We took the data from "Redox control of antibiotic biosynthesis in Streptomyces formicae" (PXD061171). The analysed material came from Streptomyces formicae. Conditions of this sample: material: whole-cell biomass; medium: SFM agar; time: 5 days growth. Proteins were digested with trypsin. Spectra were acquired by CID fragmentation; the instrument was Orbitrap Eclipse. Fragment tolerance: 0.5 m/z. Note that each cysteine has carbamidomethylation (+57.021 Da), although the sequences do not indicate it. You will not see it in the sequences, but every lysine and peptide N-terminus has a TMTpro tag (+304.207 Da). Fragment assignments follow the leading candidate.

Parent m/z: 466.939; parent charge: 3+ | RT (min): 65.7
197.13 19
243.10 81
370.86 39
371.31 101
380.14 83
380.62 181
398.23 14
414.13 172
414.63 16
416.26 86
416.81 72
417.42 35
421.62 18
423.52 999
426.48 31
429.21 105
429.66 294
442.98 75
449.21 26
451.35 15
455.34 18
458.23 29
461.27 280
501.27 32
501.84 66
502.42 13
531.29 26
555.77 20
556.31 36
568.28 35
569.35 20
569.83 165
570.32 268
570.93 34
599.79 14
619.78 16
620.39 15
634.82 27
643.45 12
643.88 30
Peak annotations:
243.10,y(2)-H2O
380.62,b(8)(3+)
416.26,b(5)(2+)
423.52,b(9)(3+)
501.27,b(7)(2+)
556.31,b(2)-H2O
568.28,y(5)
570.32,b(8)(2+)
Sequences that fit: {"RLAADLGHEL": 0.99}
PTMs: only the fixed ones
Molecular formula: C55[13C]7H104N16[15N]2O18
Bonds covered: 4 of 9
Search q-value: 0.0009
Protein match: methylmalonyl-CoA mutase (KY5_0406, A0A291Q1Q7)
Residues: 724-733
Protein's organism: Streptomyces formicae
Precursor neutral mass: 1397.795 Da